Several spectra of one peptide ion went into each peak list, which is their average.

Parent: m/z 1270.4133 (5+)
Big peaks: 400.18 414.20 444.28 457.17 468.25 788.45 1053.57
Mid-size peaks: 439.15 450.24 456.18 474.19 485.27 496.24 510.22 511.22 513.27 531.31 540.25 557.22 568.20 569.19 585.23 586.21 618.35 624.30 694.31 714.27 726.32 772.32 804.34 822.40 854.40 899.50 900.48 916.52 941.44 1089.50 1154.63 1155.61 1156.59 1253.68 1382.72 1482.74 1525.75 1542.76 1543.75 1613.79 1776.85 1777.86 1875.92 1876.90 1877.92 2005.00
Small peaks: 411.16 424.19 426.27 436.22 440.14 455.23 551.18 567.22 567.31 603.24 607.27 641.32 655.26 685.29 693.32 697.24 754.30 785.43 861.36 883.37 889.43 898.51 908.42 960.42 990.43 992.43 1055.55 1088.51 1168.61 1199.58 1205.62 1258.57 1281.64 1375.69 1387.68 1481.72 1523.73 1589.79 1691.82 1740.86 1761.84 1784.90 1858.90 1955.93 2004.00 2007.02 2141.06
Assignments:
444.28 y4
531.31 y5 +S
618.35 y6 +S
788.45 y8 +GL
916.52 y9 +Q
1053.57 y10 +H
1154.63 y11 +T
1253.68 y12 +V
1382.72 y13 +E
1542.76 y14 +C(+57.02)
1613.79 y15 +A
1776.85 y16 +Y
1875.92 y17 +V
2004.00 y18 +K
2141.06 y19 +H
1199.58 y21(2+) +EK
1481.72 y26(2+)
1482.74 y40(3+)
400.18 b4
513.27 b5 +L
641.32 b6 +Q
426.27 y4-H2O
898.51 y9-H2O
899.50 y9-NH3
450.24 y9-NH3(2+)
1525.75 y14-NH3
1858.90 y17-NH3
1955.93 y35-NH3(2+)
496.24 b5-NH3
624.30 b6-NH3
485.27 a5
414.20 internal DNAL
424.19 internal THQG
474.19 internal TEQD
1543.75 y14 13C
1777.86 y16 13C
1876.90 y17 13C
1877.92 y17 13C2
2005.00 y18 13C
What it could be: {"VDNALQSGNSQESVTEQDSKDSTYSLSSTLTLSKADYEKHKVYAC(+57.02)EVTHQGLSSPVTK": "highly likely"}
PTMs: carbamidomethylation on C45 | Chemical formula: C268H428N74O102S | Backbone bonds with an ion: 21 of 57 | Order taken from the database: V1-A4, S7-D18, S19-L32, S33-Y37, E38-K39, G51-L52, P55-K58

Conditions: The experiment used HCD for fragmentation.